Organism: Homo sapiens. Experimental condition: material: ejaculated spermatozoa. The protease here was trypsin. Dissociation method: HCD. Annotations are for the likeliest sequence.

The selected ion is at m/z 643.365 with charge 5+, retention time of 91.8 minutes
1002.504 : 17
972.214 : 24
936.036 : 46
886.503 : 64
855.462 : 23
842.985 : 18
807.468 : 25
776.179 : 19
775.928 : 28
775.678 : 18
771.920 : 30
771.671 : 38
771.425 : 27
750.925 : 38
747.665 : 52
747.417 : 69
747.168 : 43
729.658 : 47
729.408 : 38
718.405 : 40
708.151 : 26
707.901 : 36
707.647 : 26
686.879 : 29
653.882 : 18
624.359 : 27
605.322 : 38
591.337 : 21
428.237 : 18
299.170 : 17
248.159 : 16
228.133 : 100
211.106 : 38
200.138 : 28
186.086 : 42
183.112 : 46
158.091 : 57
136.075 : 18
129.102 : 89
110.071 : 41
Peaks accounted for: 248.159 y2+ +TK | 605.322 y5+ +TQQ | 718.405 y6+ +L | 855.462 y7+ +H | 428.237 y7++ | 686.879 y11++ | 750.925 y12++ +K | 807.468 y13++ +L | 842.985 y14++ +A | 886.503 y15++ +S | 591.337 y15+++ | 936.036 y16++ +V | 624.359 y16+++ | 972.214 y26+++ | 228.133 b2+ +IN | 299.170 b3+ +A | 129.102 y1-H2O+ | 211.106 b2-NH3+ | 200.138 a2+ | 158.091 int. NA-CO | 186.086 int. NA | 110.071 imm. H | 136.075 imm. Y
Interpretation: INASTDSLAKDLIVSALKLIQYHLTQQTK, strong
Mods: none
Formula: C143H242N38O45
Calculated monoisotopic mass: 3211.7816 Da
Explained intensity: 60%
Source protein: A-kinase anchor protein 4 (AKAP4, Q5JQC9)
Residues: 533-561
Protein's organism: Homo sapiens
Neutral mass: 3211.789 Da
Stretches of unproven order: I1-N2, S4-I13, L19-Y22, T25-Q27, T28-K29